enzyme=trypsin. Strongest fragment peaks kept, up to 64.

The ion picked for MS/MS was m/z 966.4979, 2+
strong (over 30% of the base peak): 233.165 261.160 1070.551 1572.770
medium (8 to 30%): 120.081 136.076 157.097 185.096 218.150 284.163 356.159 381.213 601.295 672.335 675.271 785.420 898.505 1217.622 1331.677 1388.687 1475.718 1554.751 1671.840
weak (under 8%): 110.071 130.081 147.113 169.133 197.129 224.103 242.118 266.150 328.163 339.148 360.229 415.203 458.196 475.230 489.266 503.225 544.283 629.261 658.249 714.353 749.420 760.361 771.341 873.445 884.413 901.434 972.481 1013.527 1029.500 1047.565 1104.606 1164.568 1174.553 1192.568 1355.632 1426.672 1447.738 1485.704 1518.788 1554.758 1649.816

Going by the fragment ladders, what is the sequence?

In neutral form, the 2+ precursor at m/z 966.4979 has a mass of 1930.981 Da.

The y ions, taken from the C-terminus, build up from water plus a proton (19.018):
y1 147.113: +128.095 = K
y2 218.150: +71.037 = A
y3 381.213: +163.063 = Y
y4 544.283: +163.070 = Y
y5 601.295: +57.012 = G
y6 672.335: +71.040 = A
y7 785.420: +113.085 = L/I
y8 898.505: +113.085 = L/I
y9 1013.527: +115.022 = D
y10 1070.551: +57.024 = G
y11 1217.622: +147.071 = F
y13 1388.687: +171.065 = possibly G + N (order not shown)
y14 1475.718: +87.031 = S
y15 1572.770: +97.052 = P
y16 1671.840: +99.070 = V
From the final y ion to the whole peptide (MH+): 260.15 = possibly F + L/I (order not shown)

b series | from N-terminus | start H+ (1.007):
b2 261.160: +260.153 = possibly F + L/I (order not shown)
b3 360.229: +99.069 = V

These singly charged ions give only part of the sequence: (260.153 Da)VPS(171.065 Da)FGDLLAGYYAK. Mass does not tell L from I, so L stands for either.

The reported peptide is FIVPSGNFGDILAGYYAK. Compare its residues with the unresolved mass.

FI weighs 260.152, for the gap of 260.153.
GN weighs 171.064, for the gap of 171.065.
Calculated mass 1930.983 Da; observed 1930.981 Da.

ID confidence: almost certain
Peak annotations: 147.11 -> y1, 218.15 -> y2, 381.21 -> y3, 544.28 -> y4, 601.30 -> y5, 672.34 -> y6, 785.42 -> y7, 898.51 -> y8, 1013.53 -> y9, 1070.55 -> y10, 1217.62 -> y11, 1388.69 -> y13, 1475.72 -> y14, 1572.77 -> y15, 1671.84 -> y16, 261.16 -> b2, 360.23 -> b3, 1554.76 -> y15-H2O, 233.17 -> a2, 169.13 -> VP-CO internal, 197.13 -> VP internal, 266.15 -> VPS-H2O internal, 284.16 -> VPS internal, 356.16 -> PSGN internal, 503.23 -> PSGNF internal, 120.08 -> imm. F, 136.08 -> imm. Y